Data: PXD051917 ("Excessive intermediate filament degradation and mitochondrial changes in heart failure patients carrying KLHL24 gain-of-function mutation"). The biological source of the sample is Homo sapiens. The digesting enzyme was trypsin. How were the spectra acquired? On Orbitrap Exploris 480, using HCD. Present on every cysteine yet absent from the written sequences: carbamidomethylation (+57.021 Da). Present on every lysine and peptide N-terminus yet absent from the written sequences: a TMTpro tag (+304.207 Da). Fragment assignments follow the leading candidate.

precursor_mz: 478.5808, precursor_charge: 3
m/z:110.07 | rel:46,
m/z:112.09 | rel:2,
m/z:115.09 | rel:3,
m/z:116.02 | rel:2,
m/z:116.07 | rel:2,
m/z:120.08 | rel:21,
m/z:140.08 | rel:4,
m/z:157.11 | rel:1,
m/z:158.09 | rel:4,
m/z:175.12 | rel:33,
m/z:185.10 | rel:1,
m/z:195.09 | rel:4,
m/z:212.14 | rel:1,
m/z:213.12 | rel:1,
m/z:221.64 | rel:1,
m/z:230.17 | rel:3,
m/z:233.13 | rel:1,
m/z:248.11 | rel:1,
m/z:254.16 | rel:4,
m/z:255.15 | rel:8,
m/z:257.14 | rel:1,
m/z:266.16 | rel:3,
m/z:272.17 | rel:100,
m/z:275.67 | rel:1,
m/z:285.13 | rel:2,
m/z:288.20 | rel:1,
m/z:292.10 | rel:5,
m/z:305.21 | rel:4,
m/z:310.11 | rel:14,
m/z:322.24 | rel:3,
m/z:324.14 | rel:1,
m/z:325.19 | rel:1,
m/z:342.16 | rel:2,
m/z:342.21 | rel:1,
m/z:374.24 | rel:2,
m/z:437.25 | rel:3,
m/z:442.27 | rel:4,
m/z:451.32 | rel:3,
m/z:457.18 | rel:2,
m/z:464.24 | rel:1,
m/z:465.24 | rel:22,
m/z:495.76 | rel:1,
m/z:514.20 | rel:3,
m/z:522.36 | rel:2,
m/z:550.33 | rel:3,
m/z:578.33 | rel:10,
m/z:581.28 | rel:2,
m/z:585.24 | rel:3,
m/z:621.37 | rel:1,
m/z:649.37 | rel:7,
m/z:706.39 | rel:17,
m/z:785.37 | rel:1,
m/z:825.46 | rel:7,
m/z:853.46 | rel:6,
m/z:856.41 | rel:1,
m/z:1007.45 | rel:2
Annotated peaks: 175.12 y1 +R; 272.17 y2 +P; 581.28 y5 +HGD; 785.37 y7 +GF; 856.41 y8 +A; 465.24 b1 +C; 578.33 b2 +I; 649.37 b3 +A; 706.39 b4 +G; 853.46 b5 +F; 495.76 b6 2+ +H; 157.11 y1-H2O; 158.09 y1-NH3; 254.16 y2-H2O; 255.15 y2-NH3; 437.25 a1; 550.33 a2; 621.37 a3; 825.46 a5; 195.09 int(HG); 257.14 int(FH-CO); 285.13 int(FH); 310.11 int(HGD); 342.16 int(GFH); 457.18 int(FHGD); 110.07 imm. H; 112.09 imm. R-NH3; 120.08 imm. F; 305.21 whole tag
Hits:
- CIAGFHGDPR - 0.99
PTMs: only the fixed ones; Molecular formula: C56[13C]7H97N17[15N]2O17S; Theoretical neutral mass: 1432.7206 Da; Backbone bonds with an ion: 8 of 9; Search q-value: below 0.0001; From protein: Laminin subunit beta-2 (LAMB2, P55268); Protein positions: 908-917; Species: Homo sapiens; Observed mass: 1432.721 Da; Residues whose order the peaks leave open: G7-D8